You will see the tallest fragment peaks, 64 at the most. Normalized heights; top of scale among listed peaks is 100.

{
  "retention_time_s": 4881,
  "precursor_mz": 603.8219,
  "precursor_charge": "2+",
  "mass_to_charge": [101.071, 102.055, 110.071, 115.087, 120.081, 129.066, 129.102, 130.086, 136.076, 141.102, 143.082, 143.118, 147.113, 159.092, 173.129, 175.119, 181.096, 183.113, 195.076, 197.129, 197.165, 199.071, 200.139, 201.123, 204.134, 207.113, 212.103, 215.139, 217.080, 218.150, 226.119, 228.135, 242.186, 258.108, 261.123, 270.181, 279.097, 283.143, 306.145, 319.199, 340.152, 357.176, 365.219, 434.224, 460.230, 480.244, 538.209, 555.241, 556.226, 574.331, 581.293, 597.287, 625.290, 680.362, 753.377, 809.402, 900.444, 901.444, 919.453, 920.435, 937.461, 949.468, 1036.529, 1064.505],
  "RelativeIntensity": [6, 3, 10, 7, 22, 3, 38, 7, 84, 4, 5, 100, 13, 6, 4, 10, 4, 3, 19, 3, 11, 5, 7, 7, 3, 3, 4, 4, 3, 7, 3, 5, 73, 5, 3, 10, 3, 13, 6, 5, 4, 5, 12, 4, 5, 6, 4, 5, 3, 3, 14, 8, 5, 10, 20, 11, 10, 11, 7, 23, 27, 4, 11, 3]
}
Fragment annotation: y1 = 147.113 | y2 = 218.150 | y3 = 365.219 | y4 = 480.244 | y5 = 581.293 | y6 = 680.362 | y7 = 809.402 | y8 = 937.461 | y9 = 1036.529 | b2 = 270.181 | y1-H2O = 129.102 | y1-NH3 = 130.086 | y2-H2O = 200.139 | y2-NH3 = 201.123 | y8-H2O = 919.453 | y8-NH3 = 920.435 | y8-H2O²⁺ = 460.230 | a1 = 143.118 | a2 = 242.186 | internal TD-H2O = 199.071 | internal TD = 217.080 | internal VQ = 228.135 | internal QE = 258.108 | internal VQE = 357.176 | imm. Q = 101.071 | imm. E = 102.055 | imm. F = 120.081
Proposed peptide: [+57.0215]-LVQEVTDFAK (0.85) or something unlisted (0.15)
Modifications: carbamidomethylation on the N-terminus
Calculated monoisotopic mass: 1205.6292 Da
Intensity explained: 59%
Backbone bonds with an ion: 9 of 9
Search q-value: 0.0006
From protein: Albumin (Alb, P07724)
Position in protein: 66-75
Protein's organism: Mus musculus
Order not fixed by the main ion series: none

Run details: Organism: Mus musculus. Experimental condition: genotype: wild type; material: bladder; extract: integral membrane fraction (carbonate-extracted); time: adult. The sample was digested using trypsin.